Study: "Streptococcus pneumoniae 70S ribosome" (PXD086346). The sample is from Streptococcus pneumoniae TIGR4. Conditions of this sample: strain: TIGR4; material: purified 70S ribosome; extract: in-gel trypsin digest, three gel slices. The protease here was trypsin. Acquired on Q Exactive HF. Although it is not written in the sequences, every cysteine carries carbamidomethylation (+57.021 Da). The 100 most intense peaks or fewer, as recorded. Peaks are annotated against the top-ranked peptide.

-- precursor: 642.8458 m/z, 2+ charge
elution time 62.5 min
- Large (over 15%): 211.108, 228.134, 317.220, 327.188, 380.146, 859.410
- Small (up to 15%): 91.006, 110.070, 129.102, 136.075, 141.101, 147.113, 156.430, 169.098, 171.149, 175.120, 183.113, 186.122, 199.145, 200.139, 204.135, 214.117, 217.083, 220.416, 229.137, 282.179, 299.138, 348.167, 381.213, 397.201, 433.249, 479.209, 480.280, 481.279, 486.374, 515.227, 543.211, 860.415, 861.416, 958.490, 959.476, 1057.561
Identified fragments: 129.102 y1-H2O | 136.075 imm. Y | 147.113 y1 | 171.149 internal VV-CO | 186.122 y2-H2O | 199.145 internal VV | 200.139 a2 | 204.135 y2 | 211.108 b2-NH3 | 214.117 internal NV | 217.083 internal SE | 228.134 b2 | 229.137 b2 13C | 317.220 y3 | 380.146 internal SEY | 480.280 y4 | 481.279 y4 13C | 543.211 internal SEYY | 958.490 y8 | 1057.561 y9
Best match: LNVVSEYYLGK (confidence 99%)
PTMs: none
Intensity explained: 64%
Cleavages seen: 6 of 10
Source protein: 2,3-bisphosphoglycerate-dependent phosphoglycerate mutase (gpmA, P0A3Y3)
Position in protein: 220-230
Taxon: Streptococcus pneumoniae
Precursor neutral mass: 1283.677 Da